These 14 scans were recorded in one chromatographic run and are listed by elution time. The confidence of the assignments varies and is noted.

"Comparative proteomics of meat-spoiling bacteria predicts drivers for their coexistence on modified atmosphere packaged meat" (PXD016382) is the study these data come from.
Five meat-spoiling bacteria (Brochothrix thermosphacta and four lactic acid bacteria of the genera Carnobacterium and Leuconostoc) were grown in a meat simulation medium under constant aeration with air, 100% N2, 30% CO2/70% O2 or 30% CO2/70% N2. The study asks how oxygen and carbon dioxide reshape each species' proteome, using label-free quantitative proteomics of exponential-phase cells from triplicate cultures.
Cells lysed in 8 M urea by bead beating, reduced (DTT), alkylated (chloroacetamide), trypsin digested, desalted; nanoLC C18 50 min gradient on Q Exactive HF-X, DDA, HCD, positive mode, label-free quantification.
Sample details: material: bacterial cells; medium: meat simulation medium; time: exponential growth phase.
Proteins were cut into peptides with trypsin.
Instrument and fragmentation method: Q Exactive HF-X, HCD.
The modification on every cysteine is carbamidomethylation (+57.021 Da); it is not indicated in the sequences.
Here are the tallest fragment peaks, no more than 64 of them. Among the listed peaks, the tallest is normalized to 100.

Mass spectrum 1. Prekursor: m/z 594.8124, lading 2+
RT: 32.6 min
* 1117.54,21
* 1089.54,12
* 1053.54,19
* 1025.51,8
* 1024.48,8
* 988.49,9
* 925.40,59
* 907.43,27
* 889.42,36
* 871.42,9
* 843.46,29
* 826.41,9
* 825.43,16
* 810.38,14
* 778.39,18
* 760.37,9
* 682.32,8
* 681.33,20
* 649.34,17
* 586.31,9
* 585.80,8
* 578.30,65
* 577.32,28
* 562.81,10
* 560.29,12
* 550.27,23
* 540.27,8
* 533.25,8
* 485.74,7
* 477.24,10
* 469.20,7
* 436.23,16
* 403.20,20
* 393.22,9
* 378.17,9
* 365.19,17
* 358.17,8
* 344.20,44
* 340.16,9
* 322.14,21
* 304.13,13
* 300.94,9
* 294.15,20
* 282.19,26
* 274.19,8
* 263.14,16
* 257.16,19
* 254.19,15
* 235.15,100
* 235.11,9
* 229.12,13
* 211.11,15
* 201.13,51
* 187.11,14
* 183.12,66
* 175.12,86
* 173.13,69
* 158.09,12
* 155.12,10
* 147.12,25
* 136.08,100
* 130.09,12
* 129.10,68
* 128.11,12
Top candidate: VTVE(-h2o)EVNAAM(ox)K
Conf.: 0.85
Competing matches: none of these, probability 0.15
Mods: dehydration on E4 and oxidation on M10
Error: +20.7 ppm
Explained intensity: 41%
Order not fixed by the main ion series: none
Peaks accounted for: 129.10 (y1-H2O+), 130.09 (y1-NH3+), 147.12 (y1+), 173.13 (a2+), 183.12 (b2-H2O+), 201.13 (b2+), 282.19 (b3-H2O+), 294.15 (y2+), 322.14 (internal VE(-h2o)E-H2O), 340.16 (internal VE(-h2o)E), 365.19 (y3+), 393.22 (b4-H2O+), 436.23 (y4+), 485.74 (y9-H2O++), 533.25 (y5-NH3+), 540.27 (b5+), 550.27 (y5+), 562.81 (prec-CH4SO++), 585.80 (prec-H2O++), 586.31 (prec-H2O++ isotope), 649.34 (y6+), 760.37 (y7-H2O+), 778.39 (y7+), 825.43 (y8-CH4SO+), 871.42 (y8-H2O+), 889.42 (y8+), 988.49 (y9+), 1089.54 (y10+)

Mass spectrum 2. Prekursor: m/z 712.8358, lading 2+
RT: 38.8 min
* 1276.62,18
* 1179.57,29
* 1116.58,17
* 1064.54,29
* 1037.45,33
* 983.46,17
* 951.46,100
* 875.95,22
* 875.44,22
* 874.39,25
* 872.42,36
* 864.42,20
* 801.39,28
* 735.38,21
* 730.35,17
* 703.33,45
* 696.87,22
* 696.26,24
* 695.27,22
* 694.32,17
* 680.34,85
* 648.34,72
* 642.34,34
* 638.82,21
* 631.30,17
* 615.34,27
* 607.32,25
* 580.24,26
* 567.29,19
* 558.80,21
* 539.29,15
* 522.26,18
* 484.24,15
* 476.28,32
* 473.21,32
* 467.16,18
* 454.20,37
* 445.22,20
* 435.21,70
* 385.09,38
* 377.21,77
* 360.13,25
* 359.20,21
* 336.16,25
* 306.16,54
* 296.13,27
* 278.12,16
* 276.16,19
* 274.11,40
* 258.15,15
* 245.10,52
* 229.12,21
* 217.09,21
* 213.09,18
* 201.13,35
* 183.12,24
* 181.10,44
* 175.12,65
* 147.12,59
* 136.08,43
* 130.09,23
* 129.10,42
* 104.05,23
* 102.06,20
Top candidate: M(ox)PDISEQMVTEK selected as M+1
Conf.: 0.99
Mods: oxidation on M1
Explained intensity: 45%
Order not fixed by the main ion series: none
Peaks accounted for: 102.06 (Imm-E), 104.05 (Imm-M), 129.10 (y1-H2O+), 130.09 (y1-NH3+), 147.12 (y1+), 181.10 (b2-CH4SO+), 245.10 (b2+), 258.15 (y2-H2O+), 276.16 (y2+), 296.13 (b3-CH4SO+), 360.13 (b3+), 377.21 (y3+), 445.22 (a4+), 473.21 (b4+), 476.28 (y4+), 607.32 (y5+), 638.82 (y11++), 680.34 (prec-CH4SO++), 703.33 (prec-H2O++), 735.38 (y6+), 864.42 (y7+), 951.46 (y8+), 1064.54 (y9+), 1179.57 (y10+), 1276.62 (y11+)

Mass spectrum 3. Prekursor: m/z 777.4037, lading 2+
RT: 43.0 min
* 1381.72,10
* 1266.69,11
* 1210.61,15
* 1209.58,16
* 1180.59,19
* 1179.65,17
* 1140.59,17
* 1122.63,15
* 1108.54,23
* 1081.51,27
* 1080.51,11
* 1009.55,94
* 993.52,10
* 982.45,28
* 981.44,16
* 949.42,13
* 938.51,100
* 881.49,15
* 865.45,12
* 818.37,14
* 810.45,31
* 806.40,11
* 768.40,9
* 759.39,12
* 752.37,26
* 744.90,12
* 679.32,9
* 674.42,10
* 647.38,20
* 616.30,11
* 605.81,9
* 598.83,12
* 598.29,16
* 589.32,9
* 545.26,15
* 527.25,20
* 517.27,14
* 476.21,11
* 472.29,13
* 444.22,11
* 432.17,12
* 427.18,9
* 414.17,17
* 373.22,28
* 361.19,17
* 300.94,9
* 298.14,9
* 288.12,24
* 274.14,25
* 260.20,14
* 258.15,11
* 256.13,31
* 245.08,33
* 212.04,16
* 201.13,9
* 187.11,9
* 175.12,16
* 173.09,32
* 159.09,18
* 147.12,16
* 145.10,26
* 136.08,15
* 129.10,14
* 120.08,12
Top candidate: TADSGLAGAYSSNVIK
Conf.: 0.99
Mods: none
Error: +12.6 ppm
Explained intensity: 49%
Order not fixed by the main ion series: T1-A2, S11-V14
Peaks accounted for: 129.10 (y1-H2O+), 136.08 (Imm-Y), 145.10 (a2+), 147.12 (y1+), 173.09 (b2+), 258.15 (internal SGL), 260.20 (y2+), 288.12 (b3+), 414.17 (b5-H2O+), 432.17 (b5+), 517.27 (a6+), 527.25 (b6-H2O+), 545.26 (b6+), 598.29 (b7-H2O+), 616.30 (b7+), 647.38 (y6+), 768.40 (prec-H2O++), 810.45 (y7+), 881.49 (y8+), 938.51 (y9+), 1009.55 (y10+), 1122.63 (y11+), 1179.65 (y12+), 1266.69 (y13+), 1381.72 (y14+)

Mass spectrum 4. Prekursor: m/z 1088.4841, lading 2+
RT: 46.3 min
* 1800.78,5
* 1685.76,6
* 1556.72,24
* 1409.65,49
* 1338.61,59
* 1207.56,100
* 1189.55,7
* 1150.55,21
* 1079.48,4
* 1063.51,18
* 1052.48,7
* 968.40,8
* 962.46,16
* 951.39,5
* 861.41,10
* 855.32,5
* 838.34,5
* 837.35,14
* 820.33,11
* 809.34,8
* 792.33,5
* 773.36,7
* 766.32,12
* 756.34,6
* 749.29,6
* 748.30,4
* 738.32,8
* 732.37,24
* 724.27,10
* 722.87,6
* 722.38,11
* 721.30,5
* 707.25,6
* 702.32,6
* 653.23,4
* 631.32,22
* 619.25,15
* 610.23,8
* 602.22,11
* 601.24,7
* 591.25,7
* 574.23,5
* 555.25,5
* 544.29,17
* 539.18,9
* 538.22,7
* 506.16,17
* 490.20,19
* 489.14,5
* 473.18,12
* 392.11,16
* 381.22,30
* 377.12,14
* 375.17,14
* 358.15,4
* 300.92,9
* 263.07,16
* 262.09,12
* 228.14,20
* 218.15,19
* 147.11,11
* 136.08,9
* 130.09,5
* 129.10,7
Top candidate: LNM(ox)DEFAMGSTTETSYYAK selected as M+1
Conf.: 0.99
Mods: oxidation on M3
Explained intensity: 84%
Order not fixed by the main ion series: L1-N2
Peaks accounted for: 129.10 (y1-H2O+), 130.09 (y1-NH3+), 136.08 (Imm-Y), 147.11 (y1+), 218.15 (y2+), 228.14 (b2+), 262.09 (internal NM(ox)), 263.07 (internal M(ox)D), 358.15 (b3-NH3+), 375.17 (b3+), 377.12 (internal NM(ox)D), 381.22 (y3+), 473.18 (b4-NH3+), 490.20 (b4+), 506.16 (internal NM(ox)DE), 539.18 (internal M(ox)DEF), 544.29 (y4+), 555.25 (b5-CH4SO+), 591.25 (a5+), 601.24 (b5-H2O+), 602.22 (b5-NH3+), 619.25 (b5+), 631.32 (y5+), 702.32 (b6-CH4SO+), 732.37 (y6+), 738.32 (a6+), 748.30 (b6-H2O+), 749.29 (b6-NH3+), 766.32 (b6+), 773.36 (b7-CH4SO+), 820.33 (b7-NH3+), 837.35 (b7+), 861.41 (y7+), 962.46 (y8+), 968.40 (b8+), 1063.51 (y9+), 1079.48 (prec-NH3++), 1150.55 (y10+), 1189.55 (y11-H2O+), 1207.56 (y11+), 1338.61 (y12+), 1409.65 (y13+), 1556.72 (y14+), 1685.76 (y15+), 1800.78 (y16+)

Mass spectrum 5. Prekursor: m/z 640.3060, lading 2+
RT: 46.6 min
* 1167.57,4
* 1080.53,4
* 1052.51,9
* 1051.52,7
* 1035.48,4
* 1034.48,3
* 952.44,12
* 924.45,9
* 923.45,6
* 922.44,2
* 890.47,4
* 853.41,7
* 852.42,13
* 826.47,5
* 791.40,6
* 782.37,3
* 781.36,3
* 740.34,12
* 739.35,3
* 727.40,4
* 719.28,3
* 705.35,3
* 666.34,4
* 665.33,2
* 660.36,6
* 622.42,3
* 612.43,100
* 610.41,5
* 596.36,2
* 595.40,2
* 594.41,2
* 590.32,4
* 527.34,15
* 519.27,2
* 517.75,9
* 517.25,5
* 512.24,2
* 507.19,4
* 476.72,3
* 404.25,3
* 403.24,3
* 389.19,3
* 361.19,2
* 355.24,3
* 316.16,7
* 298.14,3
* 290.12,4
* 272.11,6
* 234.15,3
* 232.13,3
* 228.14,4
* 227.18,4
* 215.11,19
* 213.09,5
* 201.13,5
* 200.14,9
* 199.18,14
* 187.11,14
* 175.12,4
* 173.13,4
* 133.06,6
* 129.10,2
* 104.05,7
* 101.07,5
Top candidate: DVLPDPMYN(deam)SK
Conf.: 0.60
Competing matches: none of these, probability 0.40
Peaks accounted for: 104.05 (Imm-M), 129.10 (y1-H2O+), 187.11 (a2+), 215.11 (b2+), 234.15 (y2+), 476.72 (y8++), 512.24 (y4+), 740.34 (y6+)

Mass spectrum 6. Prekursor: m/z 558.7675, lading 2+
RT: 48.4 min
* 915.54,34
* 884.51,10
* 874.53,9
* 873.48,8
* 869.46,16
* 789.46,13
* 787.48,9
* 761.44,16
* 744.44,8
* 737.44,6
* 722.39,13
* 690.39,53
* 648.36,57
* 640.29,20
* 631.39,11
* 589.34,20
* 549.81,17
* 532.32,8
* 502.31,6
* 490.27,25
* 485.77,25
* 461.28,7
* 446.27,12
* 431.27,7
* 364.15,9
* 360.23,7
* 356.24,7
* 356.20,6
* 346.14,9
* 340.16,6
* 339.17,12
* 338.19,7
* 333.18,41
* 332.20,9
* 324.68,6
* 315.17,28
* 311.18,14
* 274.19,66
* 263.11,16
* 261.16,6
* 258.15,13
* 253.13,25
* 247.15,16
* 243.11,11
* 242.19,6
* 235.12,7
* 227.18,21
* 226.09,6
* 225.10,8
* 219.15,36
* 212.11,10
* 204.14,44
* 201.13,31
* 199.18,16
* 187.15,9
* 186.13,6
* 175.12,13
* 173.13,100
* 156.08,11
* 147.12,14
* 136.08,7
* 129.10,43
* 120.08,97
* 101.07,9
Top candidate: FDTLGGWSPH
Conf.: 0.80
Competing matches: none of these, probability 0.20
Peaks accounted for: 120.08 (Imm-F), 156.08 (y1+), 253.13 (y2+), 263.11 (b2+), 340.16 (y3+), 346.14 (b3-H2O+), 364.15 (b3+), 640.29 (y6+)

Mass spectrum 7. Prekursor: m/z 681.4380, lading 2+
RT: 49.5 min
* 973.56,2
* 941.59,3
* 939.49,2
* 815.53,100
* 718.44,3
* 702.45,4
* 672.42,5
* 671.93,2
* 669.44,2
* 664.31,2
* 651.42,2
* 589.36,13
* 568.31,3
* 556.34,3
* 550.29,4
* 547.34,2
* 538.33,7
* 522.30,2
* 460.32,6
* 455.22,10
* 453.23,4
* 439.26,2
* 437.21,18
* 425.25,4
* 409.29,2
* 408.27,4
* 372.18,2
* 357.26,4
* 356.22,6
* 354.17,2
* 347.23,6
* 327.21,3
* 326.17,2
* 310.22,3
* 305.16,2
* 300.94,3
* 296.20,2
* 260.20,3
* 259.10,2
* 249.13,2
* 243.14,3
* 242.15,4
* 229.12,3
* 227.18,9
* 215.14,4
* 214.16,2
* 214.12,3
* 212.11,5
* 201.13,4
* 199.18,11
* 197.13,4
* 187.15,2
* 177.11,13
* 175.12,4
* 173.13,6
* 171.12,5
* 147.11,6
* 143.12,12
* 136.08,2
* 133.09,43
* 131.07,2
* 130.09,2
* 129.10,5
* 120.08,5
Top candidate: none found

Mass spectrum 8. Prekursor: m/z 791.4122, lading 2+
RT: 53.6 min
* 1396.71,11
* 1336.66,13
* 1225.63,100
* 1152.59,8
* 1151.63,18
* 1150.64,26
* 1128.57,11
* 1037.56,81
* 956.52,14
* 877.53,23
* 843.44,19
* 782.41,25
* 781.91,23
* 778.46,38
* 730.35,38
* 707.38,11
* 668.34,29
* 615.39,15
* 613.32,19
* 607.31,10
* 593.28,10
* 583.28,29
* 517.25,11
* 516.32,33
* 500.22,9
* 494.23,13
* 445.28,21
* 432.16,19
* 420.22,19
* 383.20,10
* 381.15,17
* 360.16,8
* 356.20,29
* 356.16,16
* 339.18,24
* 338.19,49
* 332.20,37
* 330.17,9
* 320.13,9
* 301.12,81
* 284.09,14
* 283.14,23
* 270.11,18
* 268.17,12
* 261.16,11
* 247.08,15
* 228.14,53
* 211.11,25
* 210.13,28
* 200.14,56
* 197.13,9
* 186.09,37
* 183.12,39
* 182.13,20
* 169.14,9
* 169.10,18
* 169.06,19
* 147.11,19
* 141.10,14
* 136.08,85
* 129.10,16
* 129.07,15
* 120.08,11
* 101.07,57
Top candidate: QVQPGDLLFYGSEK selected as M+1
Conf.: 0.99
Mods: none
Explained intensity: 51%
Order not fixed by the main ion series: Q1-V2, G5-D6, G11-E13
Peaks accounted for: 101.07 (a1+), 120.08 (Imm-F), 129.10 (y1-H2O+), 136.08 (Imm-Y), 147.11 (y1+), 200.14 (a2+), 210.13 (b2-H2O+), 211.11 (b2-NH3+), 228.14 (b2+), 270.11 (internal PGD), 283.14 (internal QPG), 338.19 (b3-H2O+), 356.20 (b3+), 383.20 (internal PGDL), 420.22 (y4+), 583.28 (y5+), 613.32 (y11++), 668.34 (y12-H2O++), 730.35 (y6+), 781.91 (prec-H2O++), 782.41 (prec-H2O++ isotope), 843.44 (y7+), 956.52 (y8+), 1128.57 (y10+), 1225.63 (y11+), 1336.66 (y12-NH3+)

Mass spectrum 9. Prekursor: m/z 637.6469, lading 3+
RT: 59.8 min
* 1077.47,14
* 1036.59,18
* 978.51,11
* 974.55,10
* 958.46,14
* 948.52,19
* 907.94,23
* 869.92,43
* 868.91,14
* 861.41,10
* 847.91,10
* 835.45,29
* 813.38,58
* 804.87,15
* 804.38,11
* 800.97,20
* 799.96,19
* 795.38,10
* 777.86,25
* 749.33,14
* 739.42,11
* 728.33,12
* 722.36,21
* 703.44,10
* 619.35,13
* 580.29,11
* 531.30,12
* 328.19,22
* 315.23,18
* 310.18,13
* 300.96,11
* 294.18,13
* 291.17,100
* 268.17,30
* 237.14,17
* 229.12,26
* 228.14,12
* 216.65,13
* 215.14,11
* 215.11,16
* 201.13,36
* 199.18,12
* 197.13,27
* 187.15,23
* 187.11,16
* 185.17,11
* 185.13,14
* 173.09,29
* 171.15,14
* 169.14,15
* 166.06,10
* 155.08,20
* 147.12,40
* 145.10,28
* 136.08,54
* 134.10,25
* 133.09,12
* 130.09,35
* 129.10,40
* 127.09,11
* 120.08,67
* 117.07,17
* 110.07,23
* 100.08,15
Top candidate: ATLAVEFYPVVCGTAFK plus a calcium ion in place of two protons (+37.947 Da), site not determined
Conf.: 0.40
Competing matches: none of these, probability 0.60
Peaks accounted for: 120.08 (Imm-F), 129.10 (y1-H2O+), 130.09 (y1-NH3+), 136.08 (Imm-Y), 145.10 (a2+), 147.12 (y1+), 155.08 (b2-H2O+), 173.09 (b2+), 268.17 (b3-H2O+), 294.18 (y2+), 580.29 (y15+++), 728.33 (y12++), 777.86 (y13++), 804.38 (y14-H2O++), 804.87 (y14-NH3++), 813.38 (y14++), 861.41 (y15-NH3++), 869.92 (y15++), 978.51 (y9+)

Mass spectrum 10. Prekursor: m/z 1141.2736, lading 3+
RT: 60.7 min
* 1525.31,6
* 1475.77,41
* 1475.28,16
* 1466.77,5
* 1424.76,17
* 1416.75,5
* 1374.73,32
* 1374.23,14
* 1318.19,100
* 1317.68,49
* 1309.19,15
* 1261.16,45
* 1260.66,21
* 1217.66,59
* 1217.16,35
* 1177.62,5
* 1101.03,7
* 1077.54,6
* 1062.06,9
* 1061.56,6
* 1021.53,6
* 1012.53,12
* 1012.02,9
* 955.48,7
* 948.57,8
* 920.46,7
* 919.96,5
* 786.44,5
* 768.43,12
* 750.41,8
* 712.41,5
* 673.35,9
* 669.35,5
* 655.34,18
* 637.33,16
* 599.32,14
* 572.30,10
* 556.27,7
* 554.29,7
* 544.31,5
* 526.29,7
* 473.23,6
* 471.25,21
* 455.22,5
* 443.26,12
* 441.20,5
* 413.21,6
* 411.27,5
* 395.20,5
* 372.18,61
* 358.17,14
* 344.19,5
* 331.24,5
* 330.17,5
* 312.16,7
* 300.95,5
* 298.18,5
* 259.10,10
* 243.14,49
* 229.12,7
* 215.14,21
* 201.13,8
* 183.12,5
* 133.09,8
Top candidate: LEEVTTINSPTLVIAGENDVFRPETFSELAK selected as M+2
Conf.: 0.60
Competing matches: LEEVTTIN(deam)SPTLVIAGENDVFRPETFSELAK selected as M+1, probability 0.30
A deamidated peptide is hard to tell from a heavier isotope of the unmodified one.
Peaks accounted for (top candidate): 201.13 (y2-NH3+), 215.14 (a2+), 229.12 (internal EV), 243.14 (b2+), 259.10 (internal EE), 312.16 (internal EVT-H2O), 330.17 (internal EVT), 331.24 (y3+), 344.19 (a3+), 358.17 (internal EEV), 372.18 (b3+), 411.27 (internal PTLV), 443.26 (y4-NH3+), 471.25 (b4+), 544.31 (a5+), 554.29 (b5-H2O+), 572.30 (b5+), 655.34 (b6-H2O+), 673.35 (b6+), 768.43 (b7-H2O+), 786.44 (b7+), 919.96 (y16++), 920.46 (y16++ isotope), 955.48 (y17++), 1012.02 (y18++), 1012.53 (y18++ isotope), 1021.53 (y9+), 1061.56 (y19++), 1062.06 (y19++ isotope), 1217.16 (y22++), 1217.66 (y22++ isotope), 1260.66 (y23++), 1261.16 (y23++ isotope), 1309.19 (y24-NH3++), 1317.68 (y24++), 1318.19 (y24++ isotope), 1374.23 (y25++), 1374.73 (y25++ isotope), 1424.76 (y26++), 1466.77 (y27-NH3++), 1475.28 (y27++), 1475.77 (y27++ isotope)

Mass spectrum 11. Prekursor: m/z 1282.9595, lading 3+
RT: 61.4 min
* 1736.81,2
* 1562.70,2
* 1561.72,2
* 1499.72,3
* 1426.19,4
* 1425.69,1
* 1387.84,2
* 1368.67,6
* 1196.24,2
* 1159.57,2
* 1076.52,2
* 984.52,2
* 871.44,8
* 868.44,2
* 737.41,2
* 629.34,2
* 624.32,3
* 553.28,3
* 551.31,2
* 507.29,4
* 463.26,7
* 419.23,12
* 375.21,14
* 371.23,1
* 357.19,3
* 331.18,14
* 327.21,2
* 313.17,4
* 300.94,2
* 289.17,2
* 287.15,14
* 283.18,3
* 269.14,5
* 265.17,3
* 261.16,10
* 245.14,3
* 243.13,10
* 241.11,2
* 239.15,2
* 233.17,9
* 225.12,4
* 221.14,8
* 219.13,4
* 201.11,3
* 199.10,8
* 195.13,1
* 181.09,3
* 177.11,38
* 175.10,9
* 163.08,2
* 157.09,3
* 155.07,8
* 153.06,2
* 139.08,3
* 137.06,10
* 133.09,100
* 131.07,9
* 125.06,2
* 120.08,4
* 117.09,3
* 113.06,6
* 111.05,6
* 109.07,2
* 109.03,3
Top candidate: FLLGNTSDFNPTTDAVAYDKLSEADQYMLATYNR selected as M+2
Conf.: 0.40
Competing matches: FLLGNTSDFN(deam)PTTDAVAYDKLSEADQYMLATYNR selected as M+1, probability 0.30; FLLGN(deam)TSDFNPTTDAVAYDKLSEADQYMLATYNR selected as M+1, probability 0.20
A deamidated peptide is hard to tell from a heavier isotope of the unmodified one.
Peaks accounted for (top candidate): 120.08 (Imm-F), 233.17 (a2+), 261.16 (b2+), 289.17 (y2+), 553.28 (y4+), 624.32 (y5+), 629.34 (b6-NH3+), 737.41 (y6+), 868.44 (y7+), 1076.52 (y18++), 1159.57 (y9+), 1368.67 (y24++), 1425.69 (y25++), 1426.19 (y25++ isotope), 1561.72 (y13+)

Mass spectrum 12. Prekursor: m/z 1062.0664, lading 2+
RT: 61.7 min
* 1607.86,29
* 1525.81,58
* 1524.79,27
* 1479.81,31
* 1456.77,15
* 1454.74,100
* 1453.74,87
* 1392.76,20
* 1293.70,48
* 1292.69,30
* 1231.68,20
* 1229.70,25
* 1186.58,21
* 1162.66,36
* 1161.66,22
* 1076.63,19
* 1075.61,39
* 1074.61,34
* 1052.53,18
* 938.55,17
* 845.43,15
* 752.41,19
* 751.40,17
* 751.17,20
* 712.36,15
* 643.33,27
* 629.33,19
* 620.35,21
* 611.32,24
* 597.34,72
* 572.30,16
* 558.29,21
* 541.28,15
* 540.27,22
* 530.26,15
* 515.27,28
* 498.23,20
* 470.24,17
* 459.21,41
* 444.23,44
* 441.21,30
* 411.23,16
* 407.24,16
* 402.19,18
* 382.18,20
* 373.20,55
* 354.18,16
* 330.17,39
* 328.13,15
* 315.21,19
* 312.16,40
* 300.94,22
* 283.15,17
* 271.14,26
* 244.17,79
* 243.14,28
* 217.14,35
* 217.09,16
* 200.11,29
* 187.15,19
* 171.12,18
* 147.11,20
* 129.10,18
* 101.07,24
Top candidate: MIQAAGASVMSPLLMNVM(ox)LK selected as M+2
Conf.: 0.98
Mods: oxidation on M18
Explained intensity: 31%
Order not fixed by the main ion series: M1-Q3, S8-V9, P12-L14, N16-V17, M18-L19
Peaks accounted for: 101.07 (Imm-Q), 129.10 (y1-H2O+), 147.11 (y1+), 217.14 (a2+), 373.20 (b3+), 407.24 (y3+), 444.23 (b4+), 515.27 (b5+), 572.30 (b6+), 620.35 (y5+), 643.33 (b7+), 712.36 (b8-H2O+), 751.40 (y6+), 752.41 (y6+ isotope), 1074.61 (y9+), 1075.61 (y9+ isotope), 1161.66 (y10+), 1162.66 (y10+ isotope), 1292.69 (y11+), 1293.70 (y11+ isotope)

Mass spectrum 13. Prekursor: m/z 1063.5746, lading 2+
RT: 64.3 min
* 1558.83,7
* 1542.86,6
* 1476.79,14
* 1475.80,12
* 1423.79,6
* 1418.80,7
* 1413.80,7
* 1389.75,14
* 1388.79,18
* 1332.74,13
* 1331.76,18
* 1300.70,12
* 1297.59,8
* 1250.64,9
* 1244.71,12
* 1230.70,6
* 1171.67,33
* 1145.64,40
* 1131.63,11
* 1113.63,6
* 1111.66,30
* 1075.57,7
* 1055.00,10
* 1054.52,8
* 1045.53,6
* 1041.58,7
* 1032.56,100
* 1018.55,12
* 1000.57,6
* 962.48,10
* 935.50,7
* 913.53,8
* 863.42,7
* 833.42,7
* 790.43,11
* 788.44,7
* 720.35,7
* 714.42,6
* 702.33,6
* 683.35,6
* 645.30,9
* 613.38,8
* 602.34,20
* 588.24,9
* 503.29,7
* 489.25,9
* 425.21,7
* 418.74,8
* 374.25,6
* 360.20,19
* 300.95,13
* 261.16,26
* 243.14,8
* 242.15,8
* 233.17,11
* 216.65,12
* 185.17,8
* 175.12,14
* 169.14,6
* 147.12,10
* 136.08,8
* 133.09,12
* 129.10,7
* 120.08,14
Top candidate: LFLEM(ox)GSSVLPFSVLEGQR selected as M+1
Conf.: 0.99
Mods: oxidation on M5
Explained intensity: 46%
Order not fixed by the main ion series: L1-F2, S13-V14, G17-Q18
Peaks accounted for: 120.08 (Imm-F), 175.12 (y1+), 233.17 (a2+), 261.16 (b2+), 360.20 (y3+), 374.25 (b3+), 489.25 (y4+), 503.29 (b4+), 602.34 (y5+), 788.44 (y7+), 863.42 (b8-H2O+), 935.50 (y8+), 962.48 (b9-H2O+), 1032.56 (y9+), 1075.57 (b10-H2O+), 1145.64 (y10+), 1244.71 (y11+), 1331.76 (y12+), 1418.80 (y13+), 1475.80 (y14+), 1476.79 (y14+ isotope)

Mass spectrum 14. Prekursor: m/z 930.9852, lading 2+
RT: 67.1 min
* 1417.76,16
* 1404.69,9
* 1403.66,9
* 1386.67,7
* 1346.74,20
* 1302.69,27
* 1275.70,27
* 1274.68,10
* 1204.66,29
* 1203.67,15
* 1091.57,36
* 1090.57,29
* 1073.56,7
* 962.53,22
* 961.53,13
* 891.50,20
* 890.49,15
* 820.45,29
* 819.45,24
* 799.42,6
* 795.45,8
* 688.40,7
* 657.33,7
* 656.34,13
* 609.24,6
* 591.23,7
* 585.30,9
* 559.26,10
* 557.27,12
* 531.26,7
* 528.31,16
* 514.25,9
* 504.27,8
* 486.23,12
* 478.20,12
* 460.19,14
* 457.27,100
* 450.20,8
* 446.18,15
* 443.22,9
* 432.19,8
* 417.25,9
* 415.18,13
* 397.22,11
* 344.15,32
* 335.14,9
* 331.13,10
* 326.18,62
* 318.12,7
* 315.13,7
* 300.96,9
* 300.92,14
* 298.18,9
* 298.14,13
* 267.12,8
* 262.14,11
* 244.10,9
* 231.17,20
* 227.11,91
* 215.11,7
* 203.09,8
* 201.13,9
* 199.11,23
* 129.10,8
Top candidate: MADQISDAILDAILEKD
Conf.: 0.80
Competing matches: none of these, probability 0.20
Peaks accounted for: 203.09 (b2+), 262.14 (y2+), 318.12 (b3+), 446.18 (b4+), 504.27 (y4+), 559.26 (b5+), 688.40 (y6+), 1302.69 (y12+)